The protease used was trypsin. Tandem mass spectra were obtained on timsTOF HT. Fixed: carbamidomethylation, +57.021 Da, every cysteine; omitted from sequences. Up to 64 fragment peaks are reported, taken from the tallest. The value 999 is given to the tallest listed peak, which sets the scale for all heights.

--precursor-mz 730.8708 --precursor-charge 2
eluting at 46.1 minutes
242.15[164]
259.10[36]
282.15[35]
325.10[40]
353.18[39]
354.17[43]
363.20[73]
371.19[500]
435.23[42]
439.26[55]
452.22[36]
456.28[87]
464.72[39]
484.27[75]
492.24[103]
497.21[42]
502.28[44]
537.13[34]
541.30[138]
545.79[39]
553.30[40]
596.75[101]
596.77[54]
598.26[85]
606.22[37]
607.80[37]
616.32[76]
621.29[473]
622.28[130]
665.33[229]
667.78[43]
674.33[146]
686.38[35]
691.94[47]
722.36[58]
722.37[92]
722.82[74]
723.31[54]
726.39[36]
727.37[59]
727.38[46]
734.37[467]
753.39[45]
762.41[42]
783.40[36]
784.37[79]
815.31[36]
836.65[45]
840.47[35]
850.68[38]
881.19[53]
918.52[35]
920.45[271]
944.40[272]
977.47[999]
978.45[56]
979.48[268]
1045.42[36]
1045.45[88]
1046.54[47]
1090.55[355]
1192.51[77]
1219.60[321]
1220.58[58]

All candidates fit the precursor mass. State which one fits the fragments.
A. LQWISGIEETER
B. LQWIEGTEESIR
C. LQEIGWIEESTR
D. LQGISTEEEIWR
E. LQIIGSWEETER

Choice C, LQEIGWIEESTR. Matched b and y ions stand at 5 for A, 7 for B, 16 for C, 3 for D and 3 for E.

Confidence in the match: 99%
Identified fragments: 363.20 is y3; 492.24 is y4; 621.29 is y5; 734.37 is y6; 920.45 is y7; 977.47 is y8; 1090.55 is y9; 545.79 is y9²⁺; 1219.60 is y10; 674.33 is y11²⁺; 242.15 is b2; 371.19 is b3; 484.27 is b4; 541.30 is b5; 727.38 is b6; 840.47 is b7; 665.33 is y11-H2O²⁺; 353.18 is b3-H2O; 354.17 is b3-NH3; 456.28 is a4; 722.36 is precursor-NH3²⁺